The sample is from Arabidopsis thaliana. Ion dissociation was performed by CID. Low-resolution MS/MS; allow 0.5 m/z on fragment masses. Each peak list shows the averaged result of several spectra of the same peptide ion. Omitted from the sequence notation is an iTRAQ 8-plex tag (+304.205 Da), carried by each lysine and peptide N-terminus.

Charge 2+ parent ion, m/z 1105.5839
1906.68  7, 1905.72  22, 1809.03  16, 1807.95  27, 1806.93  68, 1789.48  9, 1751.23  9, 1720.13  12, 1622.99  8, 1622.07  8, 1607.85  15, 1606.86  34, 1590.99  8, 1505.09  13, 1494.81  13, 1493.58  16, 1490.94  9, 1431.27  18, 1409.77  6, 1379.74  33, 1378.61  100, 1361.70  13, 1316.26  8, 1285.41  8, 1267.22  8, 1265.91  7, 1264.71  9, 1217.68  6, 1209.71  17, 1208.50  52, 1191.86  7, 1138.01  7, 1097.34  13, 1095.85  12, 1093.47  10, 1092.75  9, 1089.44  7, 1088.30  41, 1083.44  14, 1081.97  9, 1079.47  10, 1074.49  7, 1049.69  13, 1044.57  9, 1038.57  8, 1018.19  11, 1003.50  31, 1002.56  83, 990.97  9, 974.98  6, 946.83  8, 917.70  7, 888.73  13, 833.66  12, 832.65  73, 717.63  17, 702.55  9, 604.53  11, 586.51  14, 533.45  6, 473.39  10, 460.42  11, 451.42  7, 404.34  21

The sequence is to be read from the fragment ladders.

With a charge of 2+, the precursor at m/z 1105.5839 amounts to 2209.153 Da as a neutral molecule.

Reading from the C-terminal end, the y series starts at water plus a proton (19.018):
y ion 460.42: +441.40 = an unread stretch
y ion 702.55: +242.13 = maybe E + L/I, or N + Q; order not shown
y ion 888.73: +186.18 = maybe W, or A + D, or E + G, or S + V; order not shown
y ion 1002.56: +113.83 = N
y ion 1264.71: +262.15 = maybe D + F, or D + M(+15.99), or M + M, or V + Y; order not shown
y ion 1378.61: +113.90 = N
y ion 1493.58: +114.97 = D
y ion 1606.86: +113.28 = L/I
y ion 1720.13: +113.27 = L/I
y ion 1806.93: +86.80 = S
From: last y ion; to: whole peptide (MH+); difference: 403.23 = V with the terminal +304.21

Start at 1.007 (a proton) and follow the b series from the N-terminus:
b1 404.34: +403.33 = V with the terminal +304.21
b3 604.53: +200.19 = maybe A + E, or C + P, or L/I + S, or T + V; order not shown
b4 717.63: +113.10 = L/I
b5 832.65: +115.02 = D
b6 946.83: +114.18 = N
b7 1093.47: +146.64 = F
b8 1208.50: +115.03 = D
b10 1409.77: +201.27 = maybe N + S; order not shown
b12 1622.07: +212.30 = maybe D + P, or L/I + V; order not shown

Across the two ladders, b 1409.77 to the complement of y 888.73: 87.33 = S
Across the two ladders, b 1409.77 to the complement of y 702.55: 98.85 = V
Across the two ladders, b 1622.07 to the complement of y 702.55: 113.45 = L/I
Across the two ladders, b 1622.07 to the complement of y 460.42: 128.68 = E

The steps fix VSLLDNFDNSVLE[441.40], where a mass stands for residues that they leave open. Read L as L or I.

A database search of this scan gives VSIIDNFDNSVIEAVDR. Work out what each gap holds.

AVDR accounts for the 441.40 gap (calc. 441.234).
Total: 2209.153 Da calculated, 2209.153 Da from the precursor.

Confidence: very strong
Explained peaks:
404.34,b1+
460.42,y4+
473.39,b2-H2O+
586.51,b3-H2O+
604.53,b3+
702.55,y6+
717.63,b4+
832.65,b5+
833.66,b5+ 13C
888.73,y8+
946.83,b6+
1002.56,y9+
1003.50,y9+ 13C
1093.47,b7+
1191.86,b8-NH3+
1208.50,b8+
1264.71,y11+
1265.91,y11+ 13C
1361.70,y12-NH3+
1378.61,y12+
1379.74,y12+ 13C
1409.77,b10+
1490.94,b11-H2O+
1493.58,y13+
1606.86,y14+
1607.85,y14+ 13C
1622.07,b12+
1622.99,b12+ 13C
1720.13,y15+
1806.93,y16+
1807.95,y16+ 13C